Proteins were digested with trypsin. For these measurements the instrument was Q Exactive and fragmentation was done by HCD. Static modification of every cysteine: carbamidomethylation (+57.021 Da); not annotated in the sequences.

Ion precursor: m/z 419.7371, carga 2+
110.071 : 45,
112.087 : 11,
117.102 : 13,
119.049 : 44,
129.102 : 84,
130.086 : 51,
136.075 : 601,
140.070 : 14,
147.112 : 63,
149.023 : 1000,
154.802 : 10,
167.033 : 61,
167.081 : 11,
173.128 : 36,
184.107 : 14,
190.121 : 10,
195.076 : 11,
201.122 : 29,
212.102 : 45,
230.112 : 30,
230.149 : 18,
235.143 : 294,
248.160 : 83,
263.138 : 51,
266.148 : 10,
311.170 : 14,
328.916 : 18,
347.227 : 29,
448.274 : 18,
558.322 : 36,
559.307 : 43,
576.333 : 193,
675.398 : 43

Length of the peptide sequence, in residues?
It contains 7 residues.

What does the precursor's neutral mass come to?
Neutral mass: 837.460 Da; formula: (m/z − 1.00728) × 2.

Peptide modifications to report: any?
No, nothing to report.

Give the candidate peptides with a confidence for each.
YVQTVTK
Confidence: 0.99

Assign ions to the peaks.
y1-H2O 129.102
y1-NH3 130.086
Imm-Y 136.075
y1 147.112
int(TV-CO) 173.128
int(TV) 201.122
int(QT-H2O) 212.102
int(QT) 230.112
y2-H2O 230.149
a2 235.143
y2 248.160
b2 263.138
y3 347.227
y4 448.274
y5-H2O 558.322
y5-NH3 559.307
y5 576.333
y6 675.398

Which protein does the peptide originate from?
Flavin-containing monooxygenase (Bm4677, A0A1I9G1F3), residues 240 to 246 (other genes whose proteins hold it: 1).